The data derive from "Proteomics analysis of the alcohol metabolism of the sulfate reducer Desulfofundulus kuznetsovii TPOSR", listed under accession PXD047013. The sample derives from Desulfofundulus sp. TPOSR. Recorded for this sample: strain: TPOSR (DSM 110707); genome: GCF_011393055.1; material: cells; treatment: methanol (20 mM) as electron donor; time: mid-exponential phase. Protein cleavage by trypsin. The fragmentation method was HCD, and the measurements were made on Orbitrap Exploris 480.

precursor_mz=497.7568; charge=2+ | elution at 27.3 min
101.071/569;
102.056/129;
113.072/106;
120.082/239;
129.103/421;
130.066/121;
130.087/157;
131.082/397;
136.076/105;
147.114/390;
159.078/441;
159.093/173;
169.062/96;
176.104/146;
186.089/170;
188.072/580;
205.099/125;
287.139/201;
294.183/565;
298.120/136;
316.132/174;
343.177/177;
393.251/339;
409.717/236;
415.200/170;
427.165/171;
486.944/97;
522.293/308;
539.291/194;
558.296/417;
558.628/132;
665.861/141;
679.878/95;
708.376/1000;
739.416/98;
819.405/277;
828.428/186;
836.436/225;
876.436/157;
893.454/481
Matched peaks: y1 = 147.11, y2 = 294.18, y3 = 393.25, y4 = 522.29, y5 = 708.38, y6 = 836.44, y7 = 893.45, b2 = 159.08, b3 = 287.14, y1-H2O = 129.10, y1-NH3 = 130.09, y6-NH3 = 819.41, y6-H2O²⁺ = 409.72, y7-NH3 = 876.44, a2 = 131.08, internal-GQ = 186.09, internal-WE-H2O = 298.12, internal-WE = 316.13, internal-WEV = 415.20, Imm-Q = 101.07, Imm-E = 102.06, Imm-F = 120.08, Imm-W = 159.09
Proposed sequence: TGQWEVFK
Reliability: very high
Molecular formula: C47H67N11O13; Theoretical neutral mass: 993.4920 Da; Precursor error: +7.1 ppm; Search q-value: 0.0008; Protein: Adenylylsulfate reductase subunit A (SAMN02745219_03058, A0A1M6L506); Precursor neutral mass: 993.499 Da; Cleavage: one end was not made by the enzyme; Order not shown by the fragments: none